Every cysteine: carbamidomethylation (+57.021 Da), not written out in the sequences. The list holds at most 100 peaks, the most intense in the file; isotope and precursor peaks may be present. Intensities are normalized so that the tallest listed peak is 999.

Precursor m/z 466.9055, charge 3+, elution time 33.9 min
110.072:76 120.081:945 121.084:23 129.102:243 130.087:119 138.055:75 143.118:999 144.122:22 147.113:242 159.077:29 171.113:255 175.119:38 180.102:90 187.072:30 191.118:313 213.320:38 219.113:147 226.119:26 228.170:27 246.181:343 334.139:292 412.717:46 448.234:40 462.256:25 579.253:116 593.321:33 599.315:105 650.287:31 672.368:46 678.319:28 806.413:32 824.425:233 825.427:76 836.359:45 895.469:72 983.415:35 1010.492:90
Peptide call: AVFADAPQHTDVK (0.99)
Modifications: none | Precursor mass error: +0.5 ppm | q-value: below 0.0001 | Protein match: UPF0336 protein F6W70_03100 (F6W70_03100, A0AAD3X3A7) | Residues: 31-43 | Observed mass: 1397.695 Da | Stretches of unproven order: A1-V2, F3-A4, P7-Q8, T10-D11
Fragment matches: imm H at 110.072, imm F at 120.081, imm F 13C at 121.084, y1-18 at 129.102, y1-17 at 130.087, a2 at 143.118, a2 13C at 144.122, y1 at 147.113, internal AD-28 at 159.077, b2 at 171.113, internal AD at 187.072, internal FA-28 at 191.118, internal FA at 219.113, internal PQ at 226.119, y2-18 at 228.170, y2 at 246.181, internal FAD at 334.139, y7^2 at 412.717, y8^2 at 448.234, y4 at 462.256, internal PQHTD at 579.253, y5 at 599.315, internal PQHTDV at 678.319, y7-18 at 806.413, y7 at 824.425, y7 13C at 825.427, y8 at 895.469, y9 at 1010.492

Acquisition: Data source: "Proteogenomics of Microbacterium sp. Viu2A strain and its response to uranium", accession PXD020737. The sample is from Microbacterium sp. Sample details: strain: Viu2A. Protease for the digest: trypsin. Spectra were acquired on Q Exactive HF.